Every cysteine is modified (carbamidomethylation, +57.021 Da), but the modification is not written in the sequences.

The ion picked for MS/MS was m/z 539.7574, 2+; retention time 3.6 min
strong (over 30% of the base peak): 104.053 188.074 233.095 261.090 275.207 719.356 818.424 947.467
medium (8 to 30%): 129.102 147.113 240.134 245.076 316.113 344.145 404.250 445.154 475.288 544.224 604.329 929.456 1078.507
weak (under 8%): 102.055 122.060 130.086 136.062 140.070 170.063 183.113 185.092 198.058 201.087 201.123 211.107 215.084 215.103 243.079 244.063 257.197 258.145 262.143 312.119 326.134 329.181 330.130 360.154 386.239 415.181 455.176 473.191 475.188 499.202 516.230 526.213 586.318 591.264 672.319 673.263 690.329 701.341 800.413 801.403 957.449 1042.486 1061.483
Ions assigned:
y1: 147.113
y2: 275.207
y3: 404.250
y4: 475.288
y5: 604.329
y6: 719.356
y7: 818.424
y8: 947.467
b2: 261.090
b4: 475.188
y1-H2O: 129.102
y1-NH3: 130.086
y2-H2O: 257.197
y3-H2O: 386.239
y5-H2O: 586.318
y6-H2O: 701.341
y7-H2O: 800.413
y7-NH3: 801.403
y8-H2O: 929.456
b2-H2O: 243.079
a2: 233.095
precursor: 1078.507
internal-EA: 201.087
internal-VD: 215.103
internal-EK-H2O: 240.134
internal-DE: 245.076
internal-EK: 258.145
internal-EAE-H2O: 312.119
internal-DEA: 316.113
internal-EVD-H2O: 326.134
internal-AEK: 329.181
internal-EAE: 330.130
internal-EVD: 344.145
internal-VDEA: 415.181
internal-DEAE: 445.154
internal-EVDE: 473.191
immonium E: 102.055
immonium M: 104.053
Interpretation: MEVDEAEKK
Certainty: 99%
Modified residues: none
Precursor mass error: -0.9 ppm
Matched intensity: 86%
Neutral mass: 1077.500 Da
Order not shown by the fragments: none

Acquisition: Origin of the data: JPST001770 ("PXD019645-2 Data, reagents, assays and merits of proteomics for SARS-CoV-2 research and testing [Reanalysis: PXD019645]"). Digestion was done with trypsin. Instrument = Orbitrap Fusion Lumos.